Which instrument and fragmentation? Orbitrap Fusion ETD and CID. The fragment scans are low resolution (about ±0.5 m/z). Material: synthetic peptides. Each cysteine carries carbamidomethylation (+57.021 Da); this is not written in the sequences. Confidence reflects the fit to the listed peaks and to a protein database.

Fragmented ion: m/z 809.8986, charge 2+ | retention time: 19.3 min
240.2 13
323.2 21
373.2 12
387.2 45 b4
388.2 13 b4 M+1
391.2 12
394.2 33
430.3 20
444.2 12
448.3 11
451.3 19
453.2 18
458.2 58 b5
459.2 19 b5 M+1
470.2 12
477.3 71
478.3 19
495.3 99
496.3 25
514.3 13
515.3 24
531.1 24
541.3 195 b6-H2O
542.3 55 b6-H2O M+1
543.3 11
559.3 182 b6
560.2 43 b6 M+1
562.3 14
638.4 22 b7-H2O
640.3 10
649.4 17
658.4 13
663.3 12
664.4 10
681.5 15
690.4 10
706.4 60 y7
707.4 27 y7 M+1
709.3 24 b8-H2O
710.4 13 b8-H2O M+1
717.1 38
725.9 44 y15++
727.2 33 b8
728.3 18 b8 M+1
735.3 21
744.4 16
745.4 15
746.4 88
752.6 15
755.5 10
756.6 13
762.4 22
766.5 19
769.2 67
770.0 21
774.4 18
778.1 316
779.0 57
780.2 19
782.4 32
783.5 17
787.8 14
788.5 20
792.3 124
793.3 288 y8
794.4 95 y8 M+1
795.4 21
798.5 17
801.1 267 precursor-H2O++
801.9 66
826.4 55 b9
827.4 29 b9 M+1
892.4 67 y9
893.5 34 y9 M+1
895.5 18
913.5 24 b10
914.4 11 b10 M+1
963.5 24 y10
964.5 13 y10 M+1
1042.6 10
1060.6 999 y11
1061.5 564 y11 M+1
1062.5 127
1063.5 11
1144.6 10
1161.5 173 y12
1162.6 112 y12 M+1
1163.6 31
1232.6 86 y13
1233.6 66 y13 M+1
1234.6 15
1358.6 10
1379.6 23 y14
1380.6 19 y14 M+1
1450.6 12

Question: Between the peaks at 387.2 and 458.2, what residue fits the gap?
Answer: Observed 71.0, residue mass 71.0, matched to alanine (A).

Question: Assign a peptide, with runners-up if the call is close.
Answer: PAAM(+15.99)ATPAVSGSNSVSR (confident)

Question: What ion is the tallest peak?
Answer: m/z 1060.6 is due to y11, that is, the last 11 residues (PAVSGSNSVSR), charge 1+.

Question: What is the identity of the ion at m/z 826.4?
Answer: That peak, m/z 826.4, is b9: the first 9 residues (PAAMATPAV), charge 1+.